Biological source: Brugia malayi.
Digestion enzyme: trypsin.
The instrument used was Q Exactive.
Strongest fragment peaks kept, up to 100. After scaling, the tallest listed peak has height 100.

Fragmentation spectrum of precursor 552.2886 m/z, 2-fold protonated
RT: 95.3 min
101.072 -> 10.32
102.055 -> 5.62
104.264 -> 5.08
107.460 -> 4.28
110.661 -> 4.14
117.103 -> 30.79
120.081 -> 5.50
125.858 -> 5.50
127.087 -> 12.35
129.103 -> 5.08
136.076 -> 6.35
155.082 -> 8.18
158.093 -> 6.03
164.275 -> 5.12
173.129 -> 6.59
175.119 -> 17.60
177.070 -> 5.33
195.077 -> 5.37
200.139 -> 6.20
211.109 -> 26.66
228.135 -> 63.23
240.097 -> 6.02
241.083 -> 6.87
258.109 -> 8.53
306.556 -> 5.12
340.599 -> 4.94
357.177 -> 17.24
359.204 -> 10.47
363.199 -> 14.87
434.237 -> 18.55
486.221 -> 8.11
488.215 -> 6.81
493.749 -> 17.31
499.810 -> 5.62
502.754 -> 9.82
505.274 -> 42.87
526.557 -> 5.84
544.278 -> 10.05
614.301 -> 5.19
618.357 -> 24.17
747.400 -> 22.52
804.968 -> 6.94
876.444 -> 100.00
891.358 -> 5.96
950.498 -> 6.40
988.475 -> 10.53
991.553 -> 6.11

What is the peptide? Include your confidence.
VQEEIAASTR, near certain, 99%

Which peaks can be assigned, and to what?
175.119 y1; 363.199 y3; 434.237 y4; 505.274 y5; 618.357 y6; 747.400 y7; 876.444 y8; 502.754 y9^2+; 228.135 b2; 357.177 b3; 486.221 b4; 158.093 y1-NH3; 493.749 y9-H2O^2+; 211.109 b2-NH3; 200.139 a2; 240.097 internal-QE-H2O; 258.109 internal-QE; 101.072 immonium Q; 102.055 immonium E

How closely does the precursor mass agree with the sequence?
The expected m/z is 552.2882, making the error +0.7 ppm.